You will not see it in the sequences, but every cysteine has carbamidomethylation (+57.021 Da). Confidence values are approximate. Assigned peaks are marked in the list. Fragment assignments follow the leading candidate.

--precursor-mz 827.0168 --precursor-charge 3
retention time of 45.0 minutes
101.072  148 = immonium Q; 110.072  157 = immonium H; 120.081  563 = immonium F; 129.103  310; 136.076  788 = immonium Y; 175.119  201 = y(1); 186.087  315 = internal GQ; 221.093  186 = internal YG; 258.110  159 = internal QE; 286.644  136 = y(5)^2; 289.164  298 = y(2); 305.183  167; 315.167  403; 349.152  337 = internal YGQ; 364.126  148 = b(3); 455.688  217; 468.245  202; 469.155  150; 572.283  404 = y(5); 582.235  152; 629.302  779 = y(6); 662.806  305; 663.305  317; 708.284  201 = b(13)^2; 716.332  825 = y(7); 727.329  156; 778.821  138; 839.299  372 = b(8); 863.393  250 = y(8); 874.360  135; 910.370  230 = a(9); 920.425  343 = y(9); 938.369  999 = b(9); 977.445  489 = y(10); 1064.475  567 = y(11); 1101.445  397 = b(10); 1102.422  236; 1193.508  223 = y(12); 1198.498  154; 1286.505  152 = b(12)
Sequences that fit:
* [Gln->pyro-Glu]-QDHPSSM[Oxidation]GVYGQESGGFSGPGENR (prob. 99%)
PTMs: cyclisation to pyroglutamate on the N-terminus and oxidation on M7 | Formula: C102H147N31O40S | Bonds covered: 14 of 23 | Source protein: RNA-binding protein EWS (EWSR1, Q01844) | Position in protein: 269-292 | Observed mass: 2478.029 Da

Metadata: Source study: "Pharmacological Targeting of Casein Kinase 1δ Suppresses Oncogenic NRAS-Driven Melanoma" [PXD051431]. The biological source of the sample is Homo sapiens. Recorded for this sample: strain: SK-MEL-103; material: cells; treatment: bait: empty vector (FLAG-S); extract: tandem affinity purification (anti-FLAG then S-protein). The digesting enzyme was trypsin. Precursors were fragmented using HCD; instrument: Q Exactive.